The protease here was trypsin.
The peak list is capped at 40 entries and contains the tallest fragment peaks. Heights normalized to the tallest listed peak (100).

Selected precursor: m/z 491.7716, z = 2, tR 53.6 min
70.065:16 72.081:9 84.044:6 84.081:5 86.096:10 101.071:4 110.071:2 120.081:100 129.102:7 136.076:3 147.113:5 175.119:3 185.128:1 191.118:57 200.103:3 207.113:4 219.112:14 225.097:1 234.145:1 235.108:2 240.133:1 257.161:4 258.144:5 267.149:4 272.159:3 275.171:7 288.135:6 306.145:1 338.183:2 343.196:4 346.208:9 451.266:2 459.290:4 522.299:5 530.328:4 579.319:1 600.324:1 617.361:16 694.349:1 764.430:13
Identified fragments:
y1 +K 147.113
y2 +Q 275.171
y3 +A 346.208
y4 +L 459.290
y5 +A 530.328
y6 +S 617.361
y7 +F 764.430
b2 +AF 219.112
y1-H2O 129.102
y2-H2O 257.161
y2-NH3 258.144
a2 191.118
a3 338.183
AL internal 185.128
AQ internal 200.103
FS-CO internal 207.113
FS internal 235.108
SAL internal 272.159
FSA-H2O internal 288.135
FSA internal 306.145
SALA internal 343.196
Imm-Q-NH3 84.044
Imm-K-NH3 84.081
Imm-L/I 86.096
Imm-Q 101.071
Imm-F 120.081
Sequence: AFFSALAQK (99%)
Modified residues: none; Molecular formula: C47H71N11O12; Theoretical neutral mass: 981.5284 Da; Share of listed intensity explained: 85%; Stretches of unproven order: A1-F2